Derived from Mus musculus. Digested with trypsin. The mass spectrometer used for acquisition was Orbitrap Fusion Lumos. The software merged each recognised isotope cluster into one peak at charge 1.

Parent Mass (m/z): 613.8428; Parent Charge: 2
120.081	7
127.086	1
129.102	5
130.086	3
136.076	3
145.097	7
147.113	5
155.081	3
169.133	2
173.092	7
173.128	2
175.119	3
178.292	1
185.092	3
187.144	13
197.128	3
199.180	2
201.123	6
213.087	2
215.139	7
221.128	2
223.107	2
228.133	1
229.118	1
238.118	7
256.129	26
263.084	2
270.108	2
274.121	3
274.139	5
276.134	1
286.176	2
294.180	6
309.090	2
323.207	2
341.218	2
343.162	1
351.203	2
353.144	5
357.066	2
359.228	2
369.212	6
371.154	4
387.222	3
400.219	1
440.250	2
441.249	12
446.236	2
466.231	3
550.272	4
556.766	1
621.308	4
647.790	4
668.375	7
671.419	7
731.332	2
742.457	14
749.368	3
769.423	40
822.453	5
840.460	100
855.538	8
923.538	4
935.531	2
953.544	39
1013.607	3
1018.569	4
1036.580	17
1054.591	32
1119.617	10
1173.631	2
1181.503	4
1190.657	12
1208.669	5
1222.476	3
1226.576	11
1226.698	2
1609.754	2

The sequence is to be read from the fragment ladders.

Converting the precursor at m/z 613.8428 (2+) to neutral mass gives 1225.671 Da.

Reading from the C-terminal end, the y series starts at water plus a proton (19.018):
y1 147.113: +128.095 = K
y2 294.180: +147.067 = F
y3 441.249: +147.069 = F
y5 668.375: +227.126 = perhaps A + R, or L/I + N, or Q + V (order unknown)
y6 769.423: +101.048 = T
y7 840.460: +71.037 = A
y8 953.544: +113.084 = L/I
y9 1054.591: +101.047 = T
The gap from the last y ion to the whole peptide (MH+) is 172.09, which corresponds to perhaps A + T (order unknown)

b fragments, read from the N-terminus, starting with one proton (1.007):
b2 173.092: +172.085 = perhaps A + T (order unknown)
b3 274.139: +101.047 = T
b4 387.222: +113.083 = L/I

Result: [172.085]TLAT[227.126]FFK, incomplete where a mass is shown. Any L could be I.

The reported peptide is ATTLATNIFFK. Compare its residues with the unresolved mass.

172.085 = AT (calculated 172.085)
227.126 = NI (calculated 227.127)
The whole peptide comes to 1225.671 Da, against 1225.671 measured.

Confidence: 0.99
Annotation: 840.460: y7; 769.423: y6; 953.544: y8; 1054.591: y9; 256.129: b3-18; 1036.580: y9-18; 187.144: internal TL-28; 441.249: y3; 120.081: Imm-F; 145.097: a2; 173.092: b2; 215.139: internal TL; 668.375: y5; 369.212: b4-18; 294.180: y2; 129.102: y1-18; 822.453: y7-18; 147.113: y1; 274.139: b3; 197.128: internal TL-18; 387.222: b4; 155.081: b2-18; 130.086: y1-17; 359.228: a4; 286.176: internal TLA; 440.250: b5-18; 935.531: y8-18; 400.219: internal LATN; 228.133: internal NI